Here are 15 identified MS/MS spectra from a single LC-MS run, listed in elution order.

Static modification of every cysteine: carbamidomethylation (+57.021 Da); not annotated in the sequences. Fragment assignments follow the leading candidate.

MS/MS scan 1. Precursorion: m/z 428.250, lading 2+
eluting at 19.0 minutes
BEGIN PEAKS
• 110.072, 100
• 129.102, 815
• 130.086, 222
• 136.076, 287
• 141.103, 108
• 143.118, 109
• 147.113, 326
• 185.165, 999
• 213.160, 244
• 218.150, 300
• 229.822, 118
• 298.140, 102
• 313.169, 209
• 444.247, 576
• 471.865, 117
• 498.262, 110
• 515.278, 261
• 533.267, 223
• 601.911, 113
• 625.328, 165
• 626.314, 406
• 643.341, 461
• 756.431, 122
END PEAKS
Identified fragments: y1 at 147.113 | y2 at 218.150 | y4 at 444.247 | y5 at 515.278 | y6 at 643.341 | y7 at 756.431 | b2 at 213.160 | y1-H2O at 129.102 | y1-NH3 at 130.086 | y5-NH3 at 498.262 | y6-H2O at 625.328 | y6-NH3 at 626.314 | y6-H2O 2+ at 313.169 | a2 at 185.165 | internal-APE at 298.140
Shortlist:
1) VIQAPEAK 99%
Theoretical neutral mass: 854.4862 Da
Observed mass: 854.485 Da
Order not shown by the fragments: P5-E6

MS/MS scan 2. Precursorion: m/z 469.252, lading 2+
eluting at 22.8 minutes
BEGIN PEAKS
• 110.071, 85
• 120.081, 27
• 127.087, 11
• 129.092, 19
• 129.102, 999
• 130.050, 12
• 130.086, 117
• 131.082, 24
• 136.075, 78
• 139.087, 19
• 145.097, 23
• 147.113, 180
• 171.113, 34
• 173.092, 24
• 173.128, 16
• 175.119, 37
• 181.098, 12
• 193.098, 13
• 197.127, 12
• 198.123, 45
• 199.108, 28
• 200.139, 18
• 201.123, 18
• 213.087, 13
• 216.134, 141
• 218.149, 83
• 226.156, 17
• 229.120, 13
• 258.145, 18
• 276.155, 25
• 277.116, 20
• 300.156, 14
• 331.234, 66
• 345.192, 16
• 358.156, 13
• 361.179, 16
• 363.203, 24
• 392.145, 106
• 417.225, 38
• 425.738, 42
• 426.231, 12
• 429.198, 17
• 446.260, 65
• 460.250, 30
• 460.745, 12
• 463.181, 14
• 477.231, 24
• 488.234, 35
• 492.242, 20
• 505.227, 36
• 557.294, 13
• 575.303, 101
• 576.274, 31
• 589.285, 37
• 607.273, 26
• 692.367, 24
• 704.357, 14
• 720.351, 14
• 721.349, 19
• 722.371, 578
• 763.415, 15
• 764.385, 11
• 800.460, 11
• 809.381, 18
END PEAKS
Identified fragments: y1 at 147.113 | y2 at 218.149 | y3 at 331.234 | y4 at 446.260 | y5 at 575.303 | y6 at 722.371 | y7 2+ at 425.738 | b2 at 216.134 | b3 at 363.203 | b4 at 492.242 | b5 at 607.273 | b6 at 720.351 | y1-H2O at 129.102 | y1-NH3 at 130.086 | y2-H2O at 200.139 | y2-NH3 at 201.123 | y5-H2O at 557.294 | y6-H2O at 704.357 | y7-NH3 2+ at 417.225 | b2-H2O at 198.123 | b2-NH3 at 199.108 | b3-H2O at 345.192 | precursor-H2O 2+ at 460.250 | internal-DL at 229.120 | internal-FE at 277.116 | internal-DLA at 300.156 | internal-FED at 392.145 | internal-EDLA at 429.198 | internal-FEDL at 505.227 | immonium F at 120.081
Shortlist:
1) SKFEDLAK 99%
Theoretical neutral mass: 936.4916 Da
Observed mass: 936.489 Da
Order not shown by the fragments: none

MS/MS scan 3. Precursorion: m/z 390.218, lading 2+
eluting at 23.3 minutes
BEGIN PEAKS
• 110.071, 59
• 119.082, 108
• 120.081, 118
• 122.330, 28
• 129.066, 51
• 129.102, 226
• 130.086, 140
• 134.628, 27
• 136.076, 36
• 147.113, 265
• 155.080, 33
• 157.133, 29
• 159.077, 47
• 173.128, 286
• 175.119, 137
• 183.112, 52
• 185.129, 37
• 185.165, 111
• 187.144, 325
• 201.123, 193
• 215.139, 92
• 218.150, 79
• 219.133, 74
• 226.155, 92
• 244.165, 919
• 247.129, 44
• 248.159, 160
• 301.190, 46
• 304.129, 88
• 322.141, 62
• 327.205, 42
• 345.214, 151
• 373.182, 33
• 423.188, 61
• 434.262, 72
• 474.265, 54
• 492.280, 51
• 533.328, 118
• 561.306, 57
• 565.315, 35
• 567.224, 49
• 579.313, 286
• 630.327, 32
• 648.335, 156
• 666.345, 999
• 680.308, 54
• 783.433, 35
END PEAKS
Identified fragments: y1 at 147.113 | y2 at 244.165 | y3 at 345.214 | y4 at 492.280 | y5 at 579.313 | y6 at 666.345 | b2 at 201.123 | y1-H2O at 129.102 | y1-NH3 at 130.086 | y2-H2O at 226.155 | y3-H2O at 327.205 | y5-H2O at 561.306 | y6-H2O at 648.335 | b2-H2O at 183.112 | a2 at 173.128 | internal-SSF-H2O at 304.129 | internal-SSF at 322.141 | internal-SSFT at 423.188 | immonium F at 120.081
Shortlist:
1) ISSFTPK 99%
Theoretical neutral mass: 778.4225 Da
Observed mass: 778.421 Da
Order not shown by the fragments: none

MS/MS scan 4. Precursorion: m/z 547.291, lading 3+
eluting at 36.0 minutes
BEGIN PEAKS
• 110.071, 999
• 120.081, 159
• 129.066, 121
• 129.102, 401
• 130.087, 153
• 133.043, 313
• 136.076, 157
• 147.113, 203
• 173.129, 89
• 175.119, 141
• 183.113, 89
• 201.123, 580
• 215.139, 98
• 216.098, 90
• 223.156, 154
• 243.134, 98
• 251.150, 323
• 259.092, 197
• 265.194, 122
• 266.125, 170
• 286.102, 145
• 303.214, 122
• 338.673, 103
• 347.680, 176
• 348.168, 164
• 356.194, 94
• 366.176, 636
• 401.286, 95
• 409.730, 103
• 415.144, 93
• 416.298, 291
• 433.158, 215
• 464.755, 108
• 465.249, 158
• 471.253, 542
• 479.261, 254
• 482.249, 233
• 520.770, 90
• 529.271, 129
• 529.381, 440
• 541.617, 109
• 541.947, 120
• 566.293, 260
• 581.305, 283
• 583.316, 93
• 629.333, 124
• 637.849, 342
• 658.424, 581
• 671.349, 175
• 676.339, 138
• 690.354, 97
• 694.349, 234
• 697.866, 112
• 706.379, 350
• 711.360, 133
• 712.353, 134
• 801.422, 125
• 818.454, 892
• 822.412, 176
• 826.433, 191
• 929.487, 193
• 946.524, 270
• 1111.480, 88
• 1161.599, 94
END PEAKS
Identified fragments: y1 at 147.113 | y2 at 303.214 | y3 at 416.298 | y4 at 529.381 | y4 2+ at 265.194 | y5 at 658.424 | y6 at 818.454 | y6 2+ at 409.730 | y9 at 1161.599 | y9 2+ at 581.305 | y10 2+ at 637.849 | y11 2+ at 706.379 | y11 3+ at 471.253 | b3 at 366.176 | b4 at 479.261 | b5 at 566.293 | b6 at 694.349 | b6 2+ at 347.680 | b7 at 822.412 | b9 at 1111.480 | y1-H2O at 129.102 | y1-NH3 at 130.087 | y6-NH3 at 801.422 | y7-NH3 at 929.487 | y7-H2O 2+ at 464.755 | y7-NH3 2+ at 465.249 | y8-NH3 2+ at 529.271 | y10-NH3 2+ at 629.333 | y11-NH3 2+ at 697.866 | b3-H2O at 348.168 | b6-H2O at 676.339 | b6-H2O 2+ at 338.673 | a2 at 201.123 | precursor-NH3 3+ at 541.617 | internal-EL-CO at 215.139 | internal-SQ at 216.098 | internal-LH-CO at 223.156 | internal-EL at 243.134 | internal-LH at 251.150 | immonium H at 110.071 | immonium C(cam) at 133.043 | precursor-NH3 3+ 13C at 541.947
Shortlist:
1) DLHLSQQCELLRK 99%
Theoretical neutral mass: 1638.8512 Da
Observed mass: 1638.851 Da
Order not shown by the fragments: D1-L2

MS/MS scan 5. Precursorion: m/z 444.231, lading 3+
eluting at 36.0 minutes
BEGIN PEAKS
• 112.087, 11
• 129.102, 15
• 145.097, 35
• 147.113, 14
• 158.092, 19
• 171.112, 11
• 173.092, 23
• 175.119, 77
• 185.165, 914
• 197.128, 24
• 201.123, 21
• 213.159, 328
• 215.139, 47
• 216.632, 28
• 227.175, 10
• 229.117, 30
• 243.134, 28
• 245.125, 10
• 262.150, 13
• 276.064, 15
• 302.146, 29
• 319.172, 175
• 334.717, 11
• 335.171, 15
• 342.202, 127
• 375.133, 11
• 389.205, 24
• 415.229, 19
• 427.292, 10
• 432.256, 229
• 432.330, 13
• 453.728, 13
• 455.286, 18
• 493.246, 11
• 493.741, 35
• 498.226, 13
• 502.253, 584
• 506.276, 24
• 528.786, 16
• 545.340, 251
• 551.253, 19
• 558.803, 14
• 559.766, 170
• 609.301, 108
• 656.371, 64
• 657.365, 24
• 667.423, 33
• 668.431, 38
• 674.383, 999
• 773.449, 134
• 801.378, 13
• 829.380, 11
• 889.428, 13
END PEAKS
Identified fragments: y1 at 175.119 | y4 at 506.276 | y6 2+ at 389.205 | y7 2+ at 453.728 | y8 2+ at 502.253 | y8 3+ at 335.171 | y9 2+ at 559.766 | y10 2+ at 609.301 | b2 at 213.159 | y1-NH3 at 158.092 | y4-NH3 2+ at 245.125 | y5-H2O 2+ at 302.146 | y8-H2O 2+ at 493.246 | y8-NH3 2+ at 493.741 | y9-NH3 2+ at 551.253 | a2 at 185.165 | internal-SL at 201.123 | internal-DPER at 498.226 | immonium R-NH3 at 112.087
Shortlist:
1) LVDPERDMSLR 98%
Theoretical neutral mass: 1329.6711 Da
Observed mass: 1329.671 Da
Order not shown by the fragments: R6-D7, M8-L10
Another precursor seems to contribute: LVEIIGSR/2 at m/z 443.77, with y2 at 262.150 | y3 at 319.172 | b3 at 342.202 | y4 at 432.256 | b4 at 455.286 | y5 at 545.340 | y6 at 674.383 | y7 at 773.449

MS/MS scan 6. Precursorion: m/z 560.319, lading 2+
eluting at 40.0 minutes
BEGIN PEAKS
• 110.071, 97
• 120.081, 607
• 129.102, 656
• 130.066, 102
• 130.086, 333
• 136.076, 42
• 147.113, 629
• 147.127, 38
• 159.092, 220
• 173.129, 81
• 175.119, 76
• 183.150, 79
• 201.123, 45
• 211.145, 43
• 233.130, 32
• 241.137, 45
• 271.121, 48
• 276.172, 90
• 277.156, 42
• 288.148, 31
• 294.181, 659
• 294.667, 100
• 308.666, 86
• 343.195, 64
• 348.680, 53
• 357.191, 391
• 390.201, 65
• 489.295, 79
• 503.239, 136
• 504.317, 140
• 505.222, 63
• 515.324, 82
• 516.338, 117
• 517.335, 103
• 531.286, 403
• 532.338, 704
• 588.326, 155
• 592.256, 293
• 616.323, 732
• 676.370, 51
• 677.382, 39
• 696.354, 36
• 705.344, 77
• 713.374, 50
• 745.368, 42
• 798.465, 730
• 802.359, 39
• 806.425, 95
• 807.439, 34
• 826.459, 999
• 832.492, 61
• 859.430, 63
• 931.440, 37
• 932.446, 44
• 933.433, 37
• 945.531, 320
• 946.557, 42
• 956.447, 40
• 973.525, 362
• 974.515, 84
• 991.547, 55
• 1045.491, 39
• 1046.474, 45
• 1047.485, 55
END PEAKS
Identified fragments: y1 at 147.113 | y2 at 294.181 | y4 at 504.317 | y7 at 832.492 | b2 at 288.148 | b4 at 503.239 | b5 at 616.323 | b5 2+ at 308.666 | b6 at 713.374 | b6 2+ at 357.191 | b7 at 826.459 | b8 at 973.525 | y1-H2O at 129.102 | y1-NH3 at 130.086 | y2-H2O at 276.172 | y2-NH3 at 277.156 | b2-NH3 at 271.121 | b6-NH3 at 696.354 | b6-NH3 2+ at 348.680 | a5 at 588.326 | a7 at 798.465 | a8 at 945.531 | internal-LP-CO at 183.150 | internal-LP at 211.145 | immonium F at 120.081
Shortlist:
1) MRTNLPIFK 99%
Theoretical neutral mass: 1118.6270 Da
Observed mass: 1118.623 Da
Order not shown by the fragments: M1-R2, T3-N4

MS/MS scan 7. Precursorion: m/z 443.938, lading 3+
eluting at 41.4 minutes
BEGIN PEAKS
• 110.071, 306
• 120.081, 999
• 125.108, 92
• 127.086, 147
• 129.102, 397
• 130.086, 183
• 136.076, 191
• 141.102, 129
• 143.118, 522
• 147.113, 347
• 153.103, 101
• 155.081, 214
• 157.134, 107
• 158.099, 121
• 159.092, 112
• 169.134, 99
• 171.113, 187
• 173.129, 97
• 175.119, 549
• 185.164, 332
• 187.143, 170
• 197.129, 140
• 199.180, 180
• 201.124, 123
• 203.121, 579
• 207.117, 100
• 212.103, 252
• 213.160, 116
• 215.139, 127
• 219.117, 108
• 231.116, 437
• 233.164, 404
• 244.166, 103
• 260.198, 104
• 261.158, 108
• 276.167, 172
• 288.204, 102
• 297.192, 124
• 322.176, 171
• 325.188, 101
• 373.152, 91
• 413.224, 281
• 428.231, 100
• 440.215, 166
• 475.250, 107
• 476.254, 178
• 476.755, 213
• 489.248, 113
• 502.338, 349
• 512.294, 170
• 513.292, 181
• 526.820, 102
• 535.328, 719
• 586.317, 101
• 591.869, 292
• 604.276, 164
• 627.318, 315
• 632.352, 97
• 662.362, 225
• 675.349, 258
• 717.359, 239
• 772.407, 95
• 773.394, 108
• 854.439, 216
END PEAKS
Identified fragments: y1 at 175.119 | y2 at 288.204 | y4 at 502.338 | y9 2+ at 535.328 | y10 2+ at 591.869 | b2 at 261.158 | b5 at 632.352 | y9-NH3 2+ at 526.820 | b9-NH3 2+ at 513.292 | a2 at 233.164 | immonium F at 120.081
Shortlist:
1) FIQRSPVTLLR 99%
Theoretical neutral mass: 1328.7929 Da
Observed mass: 1328.792 Da
Order not shown by the fragments: Q3-S5, P6-V7, T8-L9

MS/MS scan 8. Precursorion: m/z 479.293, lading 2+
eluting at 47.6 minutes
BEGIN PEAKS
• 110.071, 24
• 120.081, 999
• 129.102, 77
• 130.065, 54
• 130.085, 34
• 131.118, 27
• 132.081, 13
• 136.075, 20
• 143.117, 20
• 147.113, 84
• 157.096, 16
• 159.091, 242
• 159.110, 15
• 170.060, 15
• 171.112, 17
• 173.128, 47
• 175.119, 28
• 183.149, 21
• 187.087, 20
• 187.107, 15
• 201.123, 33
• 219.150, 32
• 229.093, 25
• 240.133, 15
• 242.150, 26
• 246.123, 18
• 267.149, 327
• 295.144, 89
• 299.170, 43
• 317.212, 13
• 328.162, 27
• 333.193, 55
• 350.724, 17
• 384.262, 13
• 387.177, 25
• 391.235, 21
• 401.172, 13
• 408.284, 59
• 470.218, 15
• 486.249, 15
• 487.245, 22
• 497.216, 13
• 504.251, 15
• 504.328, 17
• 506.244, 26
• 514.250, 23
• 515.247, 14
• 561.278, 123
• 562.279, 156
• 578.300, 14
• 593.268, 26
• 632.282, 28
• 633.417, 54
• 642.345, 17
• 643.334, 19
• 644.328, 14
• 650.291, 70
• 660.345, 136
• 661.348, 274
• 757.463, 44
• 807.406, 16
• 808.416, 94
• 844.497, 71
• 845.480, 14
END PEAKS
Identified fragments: y1 at 147.113 | y3 at 391.235 | y4 at 504.328 | y6 2+ at 350.724 | y7 at 757.463 | y8 at 844.497 | b2 at 201.123 | y1-H2O at 129.102 | y1-NH3 at 130.085 | b3-H2O at 240.133 | a2 at 173.128
Shortlist:
1) LSGPVIMLK 90%
Theoretical neutral mass: 956.5729 Da
Observed mass: 956.571 Da
Order not shown by the fragments: P4-V5, M7-L8

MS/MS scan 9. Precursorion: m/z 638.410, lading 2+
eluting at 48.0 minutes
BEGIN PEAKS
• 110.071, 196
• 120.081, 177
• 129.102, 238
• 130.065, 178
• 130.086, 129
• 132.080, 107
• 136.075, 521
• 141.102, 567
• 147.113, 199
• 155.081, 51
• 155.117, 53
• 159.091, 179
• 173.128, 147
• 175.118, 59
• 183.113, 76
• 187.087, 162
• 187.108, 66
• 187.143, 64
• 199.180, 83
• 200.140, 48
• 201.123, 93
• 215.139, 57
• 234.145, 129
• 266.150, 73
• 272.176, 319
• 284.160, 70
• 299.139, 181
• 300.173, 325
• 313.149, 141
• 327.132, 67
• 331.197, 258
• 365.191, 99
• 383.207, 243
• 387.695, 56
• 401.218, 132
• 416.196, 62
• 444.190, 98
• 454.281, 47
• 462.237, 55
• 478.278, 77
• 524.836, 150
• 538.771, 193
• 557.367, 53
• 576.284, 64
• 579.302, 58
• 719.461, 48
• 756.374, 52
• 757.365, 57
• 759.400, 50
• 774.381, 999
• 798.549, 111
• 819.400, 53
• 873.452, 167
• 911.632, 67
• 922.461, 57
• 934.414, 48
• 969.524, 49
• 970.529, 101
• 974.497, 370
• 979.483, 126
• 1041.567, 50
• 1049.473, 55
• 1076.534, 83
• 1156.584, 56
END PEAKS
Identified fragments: y1 at 147.113 | y2 at 234.145 | y5 at 557.367 | y7 at 798.549 | y8 at 911.632 | b4 at 365.191 | b5 at 478.278 | b7 at 719.461 | y1-H2O at 129.102 | y1-NH3 at 130.086 | a3 at 200.140 | immonium H at 110.071
Shortlist:
1) AGVHIKLPLLSK 90%
Theoretical neutral mass: 1274.8074 Da
Observed mass: 1274.805 Da
Order not shown by the fragments: A1-H4, K6-L7, P8-L10
Another precursor seems to contribute: LWTVPTNMPSK/2 at m/z 637.34, with b2 at 300.173 | y3 at 331.197 | b3 at 401.218 | y4 at 462.237 | y5 at 576.284 | y7 at 774.381 | y8 at 873.452 | y9 at 974.497

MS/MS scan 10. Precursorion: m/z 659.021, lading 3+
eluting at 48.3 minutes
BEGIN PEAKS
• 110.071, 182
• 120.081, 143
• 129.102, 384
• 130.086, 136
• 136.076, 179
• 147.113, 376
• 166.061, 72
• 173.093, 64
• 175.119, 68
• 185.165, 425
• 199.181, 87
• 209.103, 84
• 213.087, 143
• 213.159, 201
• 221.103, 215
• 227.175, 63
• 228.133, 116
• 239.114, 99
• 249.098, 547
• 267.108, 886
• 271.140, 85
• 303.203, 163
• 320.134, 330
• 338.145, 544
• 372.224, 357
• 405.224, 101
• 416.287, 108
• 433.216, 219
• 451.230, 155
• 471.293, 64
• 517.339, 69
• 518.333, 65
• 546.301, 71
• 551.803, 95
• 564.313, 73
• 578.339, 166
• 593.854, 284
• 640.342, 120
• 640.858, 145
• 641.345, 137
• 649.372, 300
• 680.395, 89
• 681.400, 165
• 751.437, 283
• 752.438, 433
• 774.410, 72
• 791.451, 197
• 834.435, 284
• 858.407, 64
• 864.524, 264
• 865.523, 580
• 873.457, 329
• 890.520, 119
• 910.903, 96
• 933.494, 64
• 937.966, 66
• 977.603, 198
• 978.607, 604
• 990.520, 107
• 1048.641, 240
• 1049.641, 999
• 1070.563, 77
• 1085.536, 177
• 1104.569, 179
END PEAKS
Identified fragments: y1 at 147.113 | y4 at 578.339 | y6 at 791.451 | y7 at 890.520 | y9 2+ at 551.803 | b2 at 228.133 | b7 at 873.457 | b9 at 1085.536 | y1-H2O at 129.102 | y1-NH3 at 130.086 | immonium F at 120.081
Shortlist:
1) VQFRDLNPDVNVFQRK 90%
Theoretical neutral mass: 1974.0435 Da
Observed mass: 1974.041 Da
Order not shown by the fragments: V1-Q2, F3-N7, P8-D9, N11-V12, F13-R15
Another precursor seems to contribute: EHALLAYTLGVK/2 at m/z 657.87, with b2 at 267.108 | y3 at 303.203 | b3 at 338.145 | y4 at 416.287 | b4 at 451.230 | b5 at 564.313 | y6 at 680.395 | y7 at 751.437 | y9 at 977.603 | y10 at 1048.641

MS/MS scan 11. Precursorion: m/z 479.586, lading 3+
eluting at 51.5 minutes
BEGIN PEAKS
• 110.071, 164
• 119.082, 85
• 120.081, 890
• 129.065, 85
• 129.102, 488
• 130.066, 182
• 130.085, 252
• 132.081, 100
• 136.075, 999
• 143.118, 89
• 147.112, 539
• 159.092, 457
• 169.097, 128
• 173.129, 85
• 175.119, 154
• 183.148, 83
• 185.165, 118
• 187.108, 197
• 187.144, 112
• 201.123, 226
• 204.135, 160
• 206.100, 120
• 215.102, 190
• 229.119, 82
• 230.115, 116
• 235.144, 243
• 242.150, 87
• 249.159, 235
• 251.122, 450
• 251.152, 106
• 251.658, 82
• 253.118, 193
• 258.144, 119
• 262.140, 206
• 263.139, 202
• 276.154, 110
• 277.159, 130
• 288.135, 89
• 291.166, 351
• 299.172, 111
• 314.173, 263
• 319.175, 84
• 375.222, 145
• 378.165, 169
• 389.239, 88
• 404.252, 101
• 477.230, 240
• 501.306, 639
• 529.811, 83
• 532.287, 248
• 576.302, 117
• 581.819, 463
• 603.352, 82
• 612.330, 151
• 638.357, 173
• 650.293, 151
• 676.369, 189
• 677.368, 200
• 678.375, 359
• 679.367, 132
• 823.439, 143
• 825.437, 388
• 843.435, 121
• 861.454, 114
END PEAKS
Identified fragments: y1 at 147.112 | y2 at 204.135 | y3 at 291.166 | y4 at 404.252 | y5 at 501.306 | y5 2+ at 251.152 | y8 at 861.454 | b2 at 215.102 | b3 at 314.173 | b4 at 477.230 | b5 at 576.302 | y1-H2O at 129.102 | y1-NH3 at 130.085 | y5-H2O 2+ at 242.150 | y6-NH3 at 612.330 | y8-H2O at 843.435 | a2 at 187.108 | internal-LSG at 258.144 | internal-DVY at 378.165 | immonium Y at 136.075
Shortlist:
1) VDVYVMTQPLSGK 99%
Theoretical neutral mass: 1435.7381 Da
Observed mass: 1435.736 Da
Order not shown by the fragments: V1-D2, M6-Q8

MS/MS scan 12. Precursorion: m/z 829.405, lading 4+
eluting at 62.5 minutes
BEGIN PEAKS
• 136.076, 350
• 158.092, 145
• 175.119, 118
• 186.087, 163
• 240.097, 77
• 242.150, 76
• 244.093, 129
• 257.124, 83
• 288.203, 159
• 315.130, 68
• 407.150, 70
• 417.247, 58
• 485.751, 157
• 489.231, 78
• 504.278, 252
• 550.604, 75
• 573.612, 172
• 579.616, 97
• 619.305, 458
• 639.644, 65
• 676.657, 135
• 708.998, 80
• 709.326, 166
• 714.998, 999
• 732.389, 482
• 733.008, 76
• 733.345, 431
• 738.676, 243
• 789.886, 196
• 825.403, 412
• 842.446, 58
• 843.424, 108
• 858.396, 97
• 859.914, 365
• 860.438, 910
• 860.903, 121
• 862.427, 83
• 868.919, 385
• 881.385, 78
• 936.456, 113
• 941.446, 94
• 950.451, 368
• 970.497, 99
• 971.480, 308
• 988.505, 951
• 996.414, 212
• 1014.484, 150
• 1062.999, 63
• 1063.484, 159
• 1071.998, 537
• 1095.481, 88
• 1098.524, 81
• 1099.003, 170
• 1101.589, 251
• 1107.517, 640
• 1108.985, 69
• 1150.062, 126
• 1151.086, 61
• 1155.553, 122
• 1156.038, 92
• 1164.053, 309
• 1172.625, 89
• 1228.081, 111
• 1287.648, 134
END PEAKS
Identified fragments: y1 at 175.119 | y2 at 288.203 | y3 at 417.247 | y4 at 504.278 | y5 at 619.305 | y6 at 732.389 | y8 at 988.505 | y9 at 1101.589 | y10 at 1172.625 | y11 at 1287.648 | b7 at 858.396 | b12 2+ at 733.345 | b12 3+ at 489.231 | b13 2+ at 789.886 | b14 2+ at 825.403 | b14 3+ at 550.604 | b15 2+ at 868.919 | b15 3+ at 579.616 | b16 2+ at 950.451 | b17 3+ at 676.657 | b18 2+ at 1071.998 | b18 3+ at 714.998 | b19 2+ at 1107.517 | b19 3+ at 738.676 | b20 2+ at 1164.053 | b21 2+ at 1228.081 | y1-NH3 at 158.092 | y7-NH3 at 843.424 | y8-H2O at 970.497 | y8-NH3 at 971.480 | y8-H2O 2+ at 485.751 | b15-H2O 2+ at 859.914 | b16-H2O 2+ at 941.446 | b18-NH3 2+ at 1063.484 | b19-NH3 2+ at 1099.003 | internal-IQ at 242.150 | internal-QD at 244.093 | internal-QQ at 257.124 | internal-QAD at 315.130 | immonium Y at 136.076
Shortlist:
1) QRSELEDRHQADIASYQDAIQQLDSELR 98%
Theoretical neutral mass: 3313.5923 Da
Observed mass: 3313.591 Da
Order not shown by the fragments: Q1-D7, R8-D12

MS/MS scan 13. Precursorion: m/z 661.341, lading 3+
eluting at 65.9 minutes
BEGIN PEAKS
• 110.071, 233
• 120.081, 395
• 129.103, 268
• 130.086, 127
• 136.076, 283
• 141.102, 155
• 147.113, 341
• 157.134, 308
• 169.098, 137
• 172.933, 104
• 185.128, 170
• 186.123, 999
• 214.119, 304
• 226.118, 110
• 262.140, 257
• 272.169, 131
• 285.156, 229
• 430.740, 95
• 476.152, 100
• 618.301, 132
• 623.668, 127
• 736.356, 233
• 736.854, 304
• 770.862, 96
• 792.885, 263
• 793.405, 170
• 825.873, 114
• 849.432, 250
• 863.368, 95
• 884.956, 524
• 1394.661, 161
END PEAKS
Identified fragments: y1 at 147.113 | y2 at 262.140 | y11 2+ at 736.356 | y13 2+ at 849.432 | y14 2+ at 884.956 | b2 at 214.119 | b3 at 285.156 | y1-H2O at 129.103 | y1-NH3 at 130.086 | a2 at 186.123 | internal-AL-CO at 157.134 | internal-AL at 185.128 | immonium Y at 136.076 | y11 2+ 13C at 736.854
Shortlist:
1) NVALLAYNRWYQDLDK 90%
Theoretical neutral mass: 1981.0058 Da
Observed mass: 1981.001 Da
Order not shown by the fragments: N1-V2, A6-L14

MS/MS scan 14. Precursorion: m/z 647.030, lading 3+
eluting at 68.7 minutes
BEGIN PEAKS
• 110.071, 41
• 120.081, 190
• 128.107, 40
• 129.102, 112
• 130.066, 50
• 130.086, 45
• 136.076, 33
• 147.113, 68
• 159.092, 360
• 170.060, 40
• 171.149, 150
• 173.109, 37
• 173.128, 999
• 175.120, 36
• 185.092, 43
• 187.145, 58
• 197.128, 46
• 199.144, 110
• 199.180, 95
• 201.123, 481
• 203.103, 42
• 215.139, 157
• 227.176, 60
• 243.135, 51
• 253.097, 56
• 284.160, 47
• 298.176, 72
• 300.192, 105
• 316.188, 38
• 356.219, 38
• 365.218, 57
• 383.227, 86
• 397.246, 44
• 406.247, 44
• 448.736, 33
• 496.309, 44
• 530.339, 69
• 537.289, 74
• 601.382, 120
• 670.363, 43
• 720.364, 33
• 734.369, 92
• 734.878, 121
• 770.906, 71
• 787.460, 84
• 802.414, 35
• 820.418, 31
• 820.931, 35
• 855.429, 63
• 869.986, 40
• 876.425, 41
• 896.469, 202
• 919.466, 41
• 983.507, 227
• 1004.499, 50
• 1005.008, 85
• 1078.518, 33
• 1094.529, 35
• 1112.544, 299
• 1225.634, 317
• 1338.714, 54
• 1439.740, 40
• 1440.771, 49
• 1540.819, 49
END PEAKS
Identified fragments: y1 at 147.113 | y3 at 406.247 | y4 at 537.289 | y7 at 896.469 | y7 2+ at 448.736 | y8 at 983.507 | y9 at 1112.544 | y10 at 1225.634 | y11 at 1338.714 | y12 at 1439.740 | y13 at 1540.819 | y13 2+ at 770.906 | y15 2+ at 869.986 | b2 at 201.123 | b3 at 300.192 | y1-H2O at 129.102 | y1-NH3 at 130.086 | y9-H2O at 1094.529 | a2 at 173.128 | internal-VV-CO at 171.149 | internal-SP at 185.092 | internal-TI-CO at 187.145 | internal-TI-H2O at 197.128 | internal-VV at 199.144 | internal-IL-CO at 199.180 | internal-TT at 203.103 | internal-TI at 215.139 | internal-IL at 227.176 | internal-LE at 243.135 | internal-TTI-H2O at 298.176 | internal-TTI at 316.188 | internal-ILE at 356.219 | immonium Y at 136.076
Shortlist:
1) TVVVTTILESPYVMMKK 90%
Theoretical neutral mass: 1938.0570 Da
Observed mass: 1938.068 Da
Order not shown by the fragments: T1-V2, P11-V13, M15-K16

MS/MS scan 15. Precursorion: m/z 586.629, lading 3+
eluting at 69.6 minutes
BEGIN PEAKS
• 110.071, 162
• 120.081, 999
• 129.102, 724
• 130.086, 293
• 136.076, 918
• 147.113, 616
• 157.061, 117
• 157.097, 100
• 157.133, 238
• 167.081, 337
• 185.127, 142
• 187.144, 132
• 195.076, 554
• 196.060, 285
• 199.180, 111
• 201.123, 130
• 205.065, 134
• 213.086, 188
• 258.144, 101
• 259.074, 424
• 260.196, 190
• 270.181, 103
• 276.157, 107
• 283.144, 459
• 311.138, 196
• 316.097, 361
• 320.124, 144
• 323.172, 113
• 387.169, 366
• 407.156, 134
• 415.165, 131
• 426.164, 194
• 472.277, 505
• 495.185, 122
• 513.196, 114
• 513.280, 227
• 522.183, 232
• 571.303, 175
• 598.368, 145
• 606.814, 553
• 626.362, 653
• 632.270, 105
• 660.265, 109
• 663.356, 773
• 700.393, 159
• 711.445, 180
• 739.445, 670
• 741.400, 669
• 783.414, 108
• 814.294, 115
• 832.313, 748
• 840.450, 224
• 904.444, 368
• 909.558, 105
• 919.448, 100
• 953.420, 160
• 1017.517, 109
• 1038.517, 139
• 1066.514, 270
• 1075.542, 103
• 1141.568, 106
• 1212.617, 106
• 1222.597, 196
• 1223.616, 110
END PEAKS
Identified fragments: y1 at 147.113 | y2 at 260.196 | y11 at 1212.617 | y11 2+ at 606.814 | y12 2+ at 663.356 | y14 2+ at 741.400 | y1-H2O at 129.102 | y1-NH3 at 130.086 | b2-CH4SO at 213.086 | b2-H2O at 259.074 | b3-H2O at 316.097 | b4-H2O at 415.165 | internal-GVI at 270.181 | internal-DGF at 320.124 | immonium F at 120.081
Shortlist:
1) EM(ox)GVIAAMRDGFGFIK 90%
Theoretical neutral mass: 1756.8640 Da
Observed mass: 1756.865 Da
Order not shown by the fragments: E1-M2, G3-V4, A6-F14
Another precursor seems to contribute: GRDLAILLGM(ox)LDPVEK/3 at m/z 585.99, with y2 at 276.157 | y4 at 472.277 | b5 at 513.280 | b6 at 626.362 | b7 at 739.445 | y8 at 904.444

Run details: The study covers Homo sapiens and Mus musculus. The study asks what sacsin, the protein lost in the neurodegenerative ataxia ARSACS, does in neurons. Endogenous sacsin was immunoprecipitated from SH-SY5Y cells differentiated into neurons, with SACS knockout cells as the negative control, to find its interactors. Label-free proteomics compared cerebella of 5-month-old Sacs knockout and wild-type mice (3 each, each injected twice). Sample conditions: strain: C57BL/6; material: cerebellum; genotype: Sacs knockout; extract: whole tissue lysate (8 M urea); method: Orbitrap Exploris 480. enzyme=trypsin. Frag. method: HCD.